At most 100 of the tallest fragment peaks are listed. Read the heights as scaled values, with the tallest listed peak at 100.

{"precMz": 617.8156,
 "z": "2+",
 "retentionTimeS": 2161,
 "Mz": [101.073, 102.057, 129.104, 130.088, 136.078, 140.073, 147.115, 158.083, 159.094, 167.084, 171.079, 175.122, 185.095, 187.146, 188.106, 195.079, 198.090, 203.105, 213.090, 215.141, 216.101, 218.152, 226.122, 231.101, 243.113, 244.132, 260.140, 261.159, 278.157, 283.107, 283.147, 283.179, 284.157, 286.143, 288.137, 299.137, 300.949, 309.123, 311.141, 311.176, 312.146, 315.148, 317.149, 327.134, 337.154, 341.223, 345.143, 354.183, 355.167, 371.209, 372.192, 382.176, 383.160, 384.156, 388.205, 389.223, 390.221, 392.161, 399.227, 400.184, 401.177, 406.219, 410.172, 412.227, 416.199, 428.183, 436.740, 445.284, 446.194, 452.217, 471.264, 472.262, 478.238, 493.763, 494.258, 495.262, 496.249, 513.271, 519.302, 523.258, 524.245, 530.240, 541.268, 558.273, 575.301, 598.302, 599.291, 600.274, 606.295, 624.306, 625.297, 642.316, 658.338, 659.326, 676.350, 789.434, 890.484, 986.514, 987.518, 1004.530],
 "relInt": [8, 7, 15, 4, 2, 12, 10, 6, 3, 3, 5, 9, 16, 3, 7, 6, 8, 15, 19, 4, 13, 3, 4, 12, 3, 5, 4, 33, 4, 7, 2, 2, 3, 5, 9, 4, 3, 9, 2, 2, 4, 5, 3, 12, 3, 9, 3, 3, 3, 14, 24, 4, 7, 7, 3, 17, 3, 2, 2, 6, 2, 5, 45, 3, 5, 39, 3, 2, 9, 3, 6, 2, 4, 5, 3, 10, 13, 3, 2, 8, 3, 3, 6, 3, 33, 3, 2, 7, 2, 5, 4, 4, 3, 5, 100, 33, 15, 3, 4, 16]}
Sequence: ETNTITWQNK (very high)
PTMs: none; Monoisotopic mass: 1233.5990 Da; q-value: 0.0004; Order taken from the database: E1-T2
Annotation:
imm(Q) 101.073
a1 102.057
y1-H2O 129.104
y1-NH3 130.088
y1 147.115
imm(W) 159.094
int. TI-CO 187.146
int. TN-CO 188.106
int. TN-H2O 198.090
a2 203.105
b2-H2O 213.090
int. TI 215.141
int. TN 216.101
b2 231.101
int. QN 243.113
y2-NH3 244.132
int. TW-CO 260.140
y2 261.159
int. TW 288.137
int. WQ 315.148
a3 317.149
b3-H2O 327.134
b3 345.143
y3-H2O 371.209
y3-NH3 372.192
y3 389.223
int. TWQ 416.199
b4-H2O 428.183
y7-H2O(2+) 436.740
b4 446.194
y8-H2O(2+) 493.763
y8-NH3(2+) 494.258
int. TWQN 530.240
b5-H2O 541.268
y4-NH3 558.273
y4 575.301
b6-H2O 642.316
y5-H2O 658.338
y5-NH3 659.326
y5 676.350
y6 789.434
y7 890.484
y8-H2O 986.514
y8 1004.530

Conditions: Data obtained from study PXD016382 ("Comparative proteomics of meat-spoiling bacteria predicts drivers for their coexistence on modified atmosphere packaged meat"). Sample conditions: material: bacterial cells; medium: meat simulation medium; time: exponential growth phase. Proteins were digested with trypsin. Instrument: Q Exactive HF-X; fragmentation: HCD.